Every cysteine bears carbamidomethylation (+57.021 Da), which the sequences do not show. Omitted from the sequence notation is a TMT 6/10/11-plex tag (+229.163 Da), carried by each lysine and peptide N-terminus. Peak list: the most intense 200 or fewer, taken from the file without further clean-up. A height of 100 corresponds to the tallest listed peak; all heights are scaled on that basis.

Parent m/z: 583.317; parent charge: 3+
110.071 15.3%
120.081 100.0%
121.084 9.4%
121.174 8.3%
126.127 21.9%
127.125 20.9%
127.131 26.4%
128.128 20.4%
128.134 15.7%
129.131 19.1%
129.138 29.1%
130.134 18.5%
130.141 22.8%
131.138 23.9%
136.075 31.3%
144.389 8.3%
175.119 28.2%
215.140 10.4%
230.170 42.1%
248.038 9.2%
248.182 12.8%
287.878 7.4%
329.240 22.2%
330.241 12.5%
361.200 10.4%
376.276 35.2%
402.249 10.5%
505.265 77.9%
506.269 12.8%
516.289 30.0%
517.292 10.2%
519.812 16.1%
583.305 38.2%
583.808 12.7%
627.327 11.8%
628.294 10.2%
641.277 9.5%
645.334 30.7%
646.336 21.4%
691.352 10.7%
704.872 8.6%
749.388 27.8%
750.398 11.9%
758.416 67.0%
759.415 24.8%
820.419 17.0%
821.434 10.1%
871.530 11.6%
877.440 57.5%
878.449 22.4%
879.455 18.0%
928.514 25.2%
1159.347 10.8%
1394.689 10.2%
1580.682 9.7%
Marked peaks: 175.119 y1 +R, 402.249 y4 +GAV, 516.289 y5 +N, 645.334 y6 +E, 758.416 y7 +L, 928.514 y9 +GI, 329.240 b1 +V, 749.388 b4 +CP[Oxidation]F, 820.419 b5 +A, 877.440 b6 +G, 627.327 y6-H2O, 120.081 immonium F, 230.170 whole tag, 126.127 tag reporter, 127.125 tag reporter, 127.131 tag reporter, 128.128 tag reporter, 128.134 tag reporter, 129.131 tag reporter, 129.138 tag reporter, 130.134 tag reporter, 130.141 tag reporter, 131.138 tag reporter, 121.084 immonium F isotope, 517.292 y5 isotope, 646.336 y6 isotope, 750.398 b4 isotope, 759.415 y7 isotope, 878.449 b6 isotope, 879.455 b6 2nd isotope
Rank 1: VCP[Oxidation]FAGILENGAVR 70%

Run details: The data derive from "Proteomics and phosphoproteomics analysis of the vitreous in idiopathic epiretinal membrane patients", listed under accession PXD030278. Taxonomy: Homo sapiens. Experimental condition: material: vitreous humor. Proteins were proteolysed with trypsin. The peptide ions were fragmented by HCD; the mass spectrometer was Orbitrap Exploris 480.